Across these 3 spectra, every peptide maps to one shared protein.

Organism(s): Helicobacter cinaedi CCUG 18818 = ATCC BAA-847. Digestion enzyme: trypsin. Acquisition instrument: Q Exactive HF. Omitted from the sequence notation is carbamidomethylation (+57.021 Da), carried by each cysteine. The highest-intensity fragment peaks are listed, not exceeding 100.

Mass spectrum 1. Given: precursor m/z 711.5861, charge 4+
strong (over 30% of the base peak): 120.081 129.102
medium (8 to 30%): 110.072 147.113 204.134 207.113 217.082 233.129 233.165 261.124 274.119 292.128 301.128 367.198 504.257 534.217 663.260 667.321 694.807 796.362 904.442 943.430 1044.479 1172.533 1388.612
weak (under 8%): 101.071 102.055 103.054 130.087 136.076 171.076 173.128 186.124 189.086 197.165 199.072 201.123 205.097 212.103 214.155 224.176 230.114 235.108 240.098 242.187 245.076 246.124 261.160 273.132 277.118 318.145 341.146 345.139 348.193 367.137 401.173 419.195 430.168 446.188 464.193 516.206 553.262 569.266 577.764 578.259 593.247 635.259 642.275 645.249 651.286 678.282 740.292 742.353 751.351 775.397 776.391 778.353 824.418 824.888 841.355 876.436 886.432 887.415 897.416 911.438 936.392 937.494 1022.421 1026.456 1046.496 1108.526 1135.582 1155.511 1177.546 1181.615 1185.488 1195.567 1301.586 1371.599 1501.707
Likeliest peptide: KLPYGTN[+0.9840]EFGSFLSEQTFEYHYGK
Est. probability: 90%
What each peak is:
- Q immonium, 101.071
- E immonium, 102.055
- H immonium, 110.072
- F immonium, 120.081
- y1-H2O, 129.102
- y1-NH3, 130.087
- Y immonium, 136.076
- y1, 147.113
- internal LS-CO, 173.128
- y2-H2O, 186.124
- internal TN[+0.9840]-CO, 189.086
- internal TN[+0.9840]-H2O, 199.072
- internal LS, 201.123
- y2, 204.134
- internal FG, 205.097
- internal SF-CO, 207.113
- internal QT-H2O, 212.103
- internal TN[+0.9840], 217.082
- b2-H2O, 224.176
- internal QT, 230.114
- internal PY-CO, 233.129
- internal FL-CO, 233.165
- internal SF, 235.108
- b2, 242.187
- internal N[+0.9840]E, 245.076
- internal PY, 261.124
- internal FL, 261.160
- internal YH-CO, 273.132
- internal FGS-H2O, 274.119
- internal EF, 277.118
- internal FGS, 292.128
- internal YH, 301.128
- internal PYG, 318.145
- internal SEQ, 345.139
- internal SFL, 348.193
- y3, 367.198
- internal PYGT, 419.195
- internal SEQT, 446.188
- internal YHY, 464.193
- y4, 504.257
- internal PYGTN[+0.9840], 534.217
- y9-H2O++, 577.764
- y9-NH3++, 578.259
- internal PYGTN[+0.9840]E, 663.260
- y5, 667.321
- y11++, 694.807
- y12-H2O++, 742.353
- y12++, 751.351
- b7, 775.397
- y6-H2O, 778.353
- y6, 796.362
- y13++, 824.888
- b8-H2O, 886.432
- b8-NH3, 887.415
- b8, 904.442
- y7, 943.430
- y8, 1044.479
- b10, 1108.526
- y9-NH3, 1155.511
- y9, 1172.533
- b11-H2O, 1177.546
- b11, 1195.567
- y10, 1301.586
- y11-NH3, 1371.599
- y11, 1388.612
- y12, 1501.707

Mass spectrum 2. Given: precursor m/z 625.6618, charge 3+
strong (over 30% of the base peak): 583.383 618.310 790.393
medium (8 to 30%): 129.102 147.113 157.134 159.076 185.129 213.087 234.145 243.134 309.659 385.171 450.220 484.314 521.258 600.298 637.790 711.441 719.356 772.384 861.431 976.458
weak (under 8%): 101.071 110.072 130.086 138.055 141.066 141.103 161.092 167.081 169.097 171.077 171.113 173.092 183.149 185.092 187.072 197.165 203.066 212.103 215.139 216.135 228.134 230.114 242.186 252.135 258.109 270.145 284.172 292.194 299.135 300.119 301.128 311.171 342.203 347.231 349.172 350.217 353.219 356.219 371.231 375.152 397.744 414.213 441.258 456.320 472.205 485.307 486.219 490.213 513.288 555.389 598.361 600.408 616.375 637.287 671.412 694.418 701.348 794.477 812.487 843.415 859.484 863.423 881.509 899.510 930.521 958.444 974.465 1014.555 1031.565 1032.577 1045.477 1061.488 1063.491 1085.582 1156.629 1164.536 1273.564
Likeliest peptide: KLEIVQTSN[+0.9840]AATPATDSK
Est. probability: 99%
What each peak is:
- Q immonium, 101.071
- y1-H2O, 129.102
- y1-NH3, 130.086
- internal PA-CO, 141.103
- y1, 147.113
- internal N[+0.9840]A-CO, 159.076
- internal PA, 169.097
- internal AT, 173.092
- internal N[+0.9840]A, 187.072
- internal SN[+0.9840], 203.066
- internal QT-H2O, 212.103
- internal LE-CO, 215.139
- y2-H2O, 216.135
- internal VQ, 228.134
- internal QT, 230.114
- y2, 234.145
- b2, 242.186
- internal LE, 243.134
- internal ATP-H2O, 252.135
- internal N[+0.9840]AA, 258.109
- internal ATP, 270.145
- b5++, 292.194
- y6++, 309.659
- internal EIV, 342.203
- y3, 349.172
- b3-H2O, 353.219
- b6++, 356.219
- b3, 371.231
- internal TSN[+0.9840]A, 375.152
- internal PATD, 385.171
- b7-H2O++, 397.744
- b8-H2O++, 441.258
- y4, 450.220
- a4, 456.320
- internal PATDS, 472.205
- b4, 484.314
- y5, 521.258
- a5, 555.389
- b5, 583.383
- y6-H2O, 600.298
- y6, 618.310
- y13-H2O++, 637.790
- b6-NH3, 694.418
- y7-H2O, 701.348
- b6, 711.441
- y7, 719.356
- y8-H2O, 772.384
- y8, 790.393
- b7-H2O, 794.477
- b7, 812.487
- y9-H2O, 843.415
- y9, 861.431
- b8-H2O, 881.509
- b8, 899.510
- y10-H2O, 958.444
- y10, 976.458
- b9, 1014.555
- y11-H2O, 1045.477
- y11, 1063.491
- b10, 1085.582
- b11, 1156.629
- y12, 1164.536

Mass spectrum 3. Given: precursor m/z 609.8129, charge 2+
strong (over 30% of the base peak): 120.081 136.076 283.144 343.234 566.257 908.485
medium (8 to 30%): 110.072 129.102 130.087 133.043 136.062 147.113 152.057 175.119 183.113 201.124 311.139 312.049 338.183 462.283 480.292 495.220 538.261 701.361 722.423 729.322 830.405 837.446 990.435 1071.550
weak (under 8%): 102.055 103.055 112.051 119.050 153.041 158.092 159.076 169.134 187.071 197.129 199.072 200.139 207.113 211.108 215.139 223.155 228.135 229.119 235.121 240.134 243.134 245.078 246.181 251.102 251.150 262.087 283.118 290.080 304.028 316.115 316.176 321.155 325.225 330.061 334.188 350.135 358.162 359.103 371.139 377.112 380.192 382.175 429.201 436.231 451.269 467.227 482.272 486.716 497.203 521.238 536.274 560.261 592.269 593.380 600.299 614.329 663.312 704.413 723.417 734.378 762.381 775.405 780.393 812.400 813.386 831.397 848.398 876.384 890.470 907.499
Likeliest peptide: FYAN[+0.9840]ELHPVK
Est. probability: 99%
What each peak is:
- E immonium, 102.055
- H immonium, 110.072
- F immonium, 120.081
- y1-H2O, 129.102
- y1-NH3, 130.087
- Y immonium, 136.076
- y1, 147.113
- internal AN[+0.9840]-CO, 159.076
- internal PV-CO, 169.134
- internal AN[+0.9840], 187.071
- internal PV, 197.129
- internal EL-CO, 215.139
- internal LH-CO, 223.155
- internal HP, 235.121
- internal EL, 243.134
- internal N[+0.9840]E, 245.078
- y2, 246.181
- internal LH, 251.150
- a2, 283.144
- b2, 311.139
- internal AN[+0.9840]E, 316.115
- y3-H2O, 325.225
- internal HPV, 334.188
- y3, 343.234
- internal YAN[+0.9840], 350.135
- internal N[+0.9840]EL, 358.162
- internal ELH, 380.192
- b3, 382.175
- internal AN[+0.9840]EL, 429.201
- y4-H2O, 462.283
- y4, 480.292
- internal N[+0.9840]ELH, 495.220
- b4, 497.203
- y9++, 536.274
- y5, 593.380
- y6-H2O, 704.413
- y6, 722.423
- y7, 837.446
- a7, 848.398
- b7, 876.384
- y8-H2O, 890.470
- y8, 908.485
- y9, 1071.550

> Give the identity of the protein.
Superoxide dismutase (sodF, A0AAI8MN44).

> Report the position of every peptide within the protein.
KLPYGTNEFGSFLSEQTFEYHYGK (6-29), KLEIVQTSNAATPATDSK (132-149), FYANELHPVK (203-212).

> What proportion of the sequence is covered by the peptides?
Coverage = 52/212 residues = 25%.